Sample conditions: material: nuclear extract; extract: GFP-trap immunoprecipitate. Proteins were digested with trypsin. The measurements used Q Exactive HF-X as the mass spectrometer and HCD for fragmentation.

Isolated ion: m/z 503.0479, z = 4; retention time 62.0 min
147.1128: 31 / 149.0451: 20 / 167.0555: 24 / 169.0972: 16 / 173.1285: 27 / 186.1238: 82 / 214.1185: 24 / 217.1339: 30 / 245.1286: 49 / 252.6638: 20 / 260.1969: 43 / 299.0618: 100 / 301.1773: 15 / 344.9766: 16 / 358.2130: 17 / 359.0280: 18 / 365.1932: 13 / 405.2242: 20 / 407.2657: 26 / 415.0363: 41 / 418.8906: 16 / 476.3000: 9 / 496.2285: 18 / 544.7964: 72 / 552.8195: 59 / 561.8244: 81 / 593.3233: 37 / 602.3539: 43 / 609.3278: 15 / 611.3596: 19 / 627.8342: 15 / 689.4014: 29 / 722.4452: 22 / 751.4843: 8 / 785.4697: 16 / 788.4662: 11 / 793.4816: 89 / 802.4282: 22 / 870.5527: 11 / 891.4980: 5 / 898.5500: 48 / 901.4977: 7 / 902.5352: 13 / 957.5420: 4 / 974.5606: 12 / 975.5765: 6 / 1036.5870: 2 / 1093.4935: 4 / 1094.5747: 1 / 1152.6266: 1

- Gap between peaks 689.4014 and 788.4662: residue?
  Spacing 99.0648 -> valine (V), residue mass 99.0684.

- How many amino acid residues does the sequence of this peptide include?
  Number of residues: 18.

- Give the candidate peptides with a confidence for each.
  FTRVPLALHSVVGQPFLK
Confidence: confident

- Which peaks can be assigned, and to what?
  561.8244 is b10²⁺, 552.8195 is b10-H2O²⁺, 898.5500 is b8, 602.3539 is b11-H2O²⁺, 260.1969 is y2, 147.1128 is y1, 689.4014 is y6, 407.2657 is y3, 252.6638 is y4²⁺, 405.2242 is b3, 611.3596 is b11²⁺, 358.2130 is int. PFL, 785.4697 is b7, 301.1773 is b5²⁺, 974.5606 is y9, 788.4662 is y7, 870.5527 is a8, 957.5420 is y9-NH3